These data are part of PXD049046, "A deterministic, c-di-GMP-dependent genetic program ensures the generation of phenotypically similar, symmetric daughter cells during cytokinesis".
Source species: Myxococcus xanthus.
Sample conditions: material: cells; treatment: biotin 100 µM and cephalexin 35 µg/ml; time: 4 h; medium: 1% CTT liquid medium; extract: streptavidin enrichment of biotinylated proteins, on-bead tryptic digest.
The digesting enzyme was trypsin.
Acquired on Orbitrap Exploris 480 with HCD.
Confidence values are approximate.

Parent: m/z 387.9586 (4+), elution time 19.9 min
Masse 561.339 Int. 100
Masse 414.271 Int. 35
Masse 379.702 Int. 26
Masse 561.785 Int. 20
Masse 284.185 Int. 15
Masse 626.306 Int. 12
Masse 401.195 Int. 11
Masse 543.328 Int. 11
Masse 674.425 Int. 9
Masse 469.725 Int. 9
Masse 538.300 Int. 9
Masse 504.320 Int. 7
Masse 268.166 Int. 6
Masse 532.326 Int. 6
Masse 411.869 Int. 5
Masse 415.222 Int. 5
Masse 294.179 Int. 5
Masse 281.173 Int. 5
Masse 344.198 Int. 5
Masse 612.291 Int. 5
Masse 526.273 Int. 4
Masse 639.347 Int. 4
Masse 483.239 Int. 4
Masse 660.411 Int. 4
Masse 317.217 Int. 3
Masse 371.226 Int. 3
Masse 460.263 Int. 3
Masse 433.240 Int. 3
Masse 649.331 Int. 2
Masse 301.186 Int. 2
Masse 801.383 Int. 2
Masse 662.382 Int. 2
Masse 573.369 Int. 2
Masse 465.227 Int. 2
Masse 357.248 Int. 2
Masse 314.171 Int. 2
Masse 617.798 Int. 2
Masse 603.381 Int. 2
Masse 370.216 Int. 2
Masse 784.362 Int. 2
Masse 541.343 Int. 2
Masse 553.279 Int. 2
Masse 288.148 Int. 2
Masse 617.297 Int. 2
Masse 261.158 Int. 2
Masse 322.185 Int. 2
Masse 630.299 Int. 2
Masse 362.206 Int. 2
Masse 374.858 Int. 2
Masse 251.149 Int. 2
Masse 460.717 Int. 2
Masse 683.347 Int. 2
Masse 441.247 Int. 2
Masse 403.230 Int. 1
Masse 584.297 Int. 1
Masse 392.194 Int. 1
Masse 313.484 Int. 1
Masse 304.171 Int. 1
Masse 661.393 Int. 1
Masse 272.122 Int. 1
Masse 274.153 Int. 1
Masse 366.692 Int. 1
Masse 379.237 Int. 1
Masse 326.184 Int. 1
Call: ALLEAIHPEDRER
Estimated confidence: 99%
Modified residues: none
Chemical formula: C66H109N21O22
Theoretical neutral mass: 1547.8056 Da
Precursor mass error: -0.2 ppm
Intensity explained: 18%
Bond coverage: 6 of 12
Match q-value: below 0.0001
Protein match: histidine kinase (BHS09_03080, A0AAE6FW30)
Residues: 91-103
Precursor neutral mass: 1547.805 Da
Order not shown by the fragments: A1-L3, A5-I6, P8-E9, R11-R13
Matched peaks:
Masse 561.339 Int. 100 <?>
Masse 414.271 Int. 35 <?>
Masse 379.702 Int. 26 <?>
Masse 561.785 Int. 20 <y9²⁺>
Masse 284.185 Int. 15 <?>
Masse 626.306 Int. 12 <y10²⁺>
Masse 401.195 Int. 11 <y6²⁺>
Masse 543.328 Int. 11 <?>
Masse 674.425 Int. 9 <?>
Masse 469.725 Int. 9 <y7²⁺>
Masse 538.300 Int. 9 <?>
Masse 504.320 Int. 7 <?>
Masse 268.166 Int. 6 <?>
Masse 532.326 Int. 6 <?>
Masse 411.869 Int. 5 <?>
Masse 415.222 Int. 5 <?>
Masse 294.179 Int. 5 <?>
Masse 281.173 Int. 5 <?>
Masse 344.198 Int. 5 <?>
Masse 612.291 Int. 5 <?>
Masse 526.273 Int. 4 <?>
Masse 639.347 Int. 4 <?>
Masse 483.239 Int. 4 <?>
Masse 660.411 Int. 4 <?>
Masse 317.217 Int. 3 <?>
Masse 371.226 Int. 3 <?>
Masse 460.263 Int. 3 <y3>
Masse 433.240 Int. 3 <?>
Masse 649.331 Int. 2 <?>
Masse 301.186 Int. 2 <?>
Masse 801.383 Int. 2 <y6>
Masse 662.382 Int. 2 <?>
Masse 573.369 Int. 2 <?>
Masse 465.227 Int. 2 <?>
Masse 357.248 Int. 2 <?>
Masse 314.171 Int. 2 <?>
Masse 617.798 Int. 2 <y10-NH3²⁺>
Masse 603.381 Int. 2 <?>
Masse 370.216 Int. 2 <?>
Masse 784.362 Int. 2 <y6-NH3>
Masse 541.343 Int. 2 <?>
Masse 553.279 Int. 2 <?>
Masse 288.148 Int. 2 <y4²⁺>
Masse 617.297 Int. 2 <y10-H2O²⁺>
Masse 261.158 Int. 2 <?>
Masse 322.185 Int. 2 <?>
Masse 630.299 Int. 2 <?>
Masse 362.206 Int. 2 <?>
Masse 374.858 Int. 2 <y9³⁺>
Masse 251.149 Int. 2 <?>
Masse 460.717 Int. 2 <y7-H2O²⁺>
Masse 683.347 Int. 2 <?>
Masse 441.247 Int. 2 <?>
Masse 403.230 Int. 1 <?>
Masse 584.297 Int. 1 <?>
Masse 392.194 Int. 1 <y6-H2O²⁺>
Masse 313.484 Int. 1 <y7³⁺>
Masse 304.171 Int. 1 <?>
Masse 661.393 Int. 1 <?>
Masse 272.122 Int. 1 <?>
Masse 274.153 Int. 1 <?>
Masse 366.692 Int. 1 <?>
Masse 379.237 Int. 1 <?>
Masse 326.184 Int. 1 <?>
Likely interfering peptide: GDVFPLK/2 at m/z 388.22, with b3 272.122, y3 357.248, y4 504.320, y5 603.381